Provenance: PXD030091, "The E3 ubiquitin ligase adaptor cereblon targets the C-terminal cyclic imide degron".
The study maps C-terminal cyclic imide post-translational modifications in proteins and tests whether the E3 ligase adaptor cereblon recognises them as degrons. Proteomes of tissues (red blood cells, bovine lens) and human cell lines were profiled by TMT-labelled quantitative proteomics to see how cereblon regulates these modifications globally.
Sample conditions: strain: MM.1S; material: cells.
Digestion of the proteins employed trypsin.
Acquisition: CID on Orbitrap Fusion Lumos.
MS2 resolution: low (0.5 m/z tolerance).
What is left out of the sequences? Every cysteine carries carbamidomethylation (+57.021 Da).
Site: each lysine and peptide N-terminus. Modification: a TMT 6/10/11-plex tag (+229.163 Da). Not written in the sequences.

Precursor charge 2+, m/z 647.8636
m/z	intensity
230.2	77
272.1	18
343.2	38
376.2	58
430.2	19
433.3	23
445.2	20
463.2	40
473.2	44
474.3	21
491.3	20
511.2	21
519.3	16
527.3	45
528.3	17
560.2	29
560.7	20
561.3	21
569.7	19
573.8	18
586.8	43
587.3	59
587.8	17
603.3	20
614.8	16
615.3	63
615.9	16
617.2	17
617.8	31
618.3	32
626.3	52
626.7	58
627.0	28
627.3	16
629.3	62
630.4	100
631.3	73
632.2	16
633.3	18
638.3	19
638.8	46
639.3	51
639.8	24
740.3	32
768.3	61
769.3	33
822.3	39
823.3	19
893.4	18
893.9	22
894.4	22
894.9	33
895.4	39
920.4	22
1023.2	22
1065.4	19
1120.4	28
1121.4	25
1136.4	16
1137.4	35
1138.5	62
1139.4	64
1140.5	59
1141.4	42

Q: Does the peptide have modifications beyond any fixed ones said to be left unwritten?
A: No modifications to list.

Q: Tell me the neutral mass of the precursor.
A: It comes to 1293.713 Da, via (m/z − 1.00728) × 2.

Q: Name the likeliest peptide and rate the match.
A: GWSAHPGVVR, high, 99%

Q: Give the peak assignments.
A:
mz,ion
768.3,b5
638.8,p-H2O^2+
527.3,y5
473.2,b2
822.3,y8
769.3,b5 iso1
560.2,b3
433.3,b6^2+
511.2,b8^2+
445.2,a2
603.3,a4
560.7,b9^2+
430.2,y4
823.3,y8 iso1
528.3,y5 iso1

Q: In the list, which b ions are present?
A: b2, b3, b5, b6, b8 and b9.

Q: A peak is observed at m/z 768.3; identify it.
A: m/z 768.3 is labelled b5, which refers to the first 5 residues (GWSAH), charge 1+.

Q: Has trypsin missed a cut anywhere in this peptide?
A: Zero.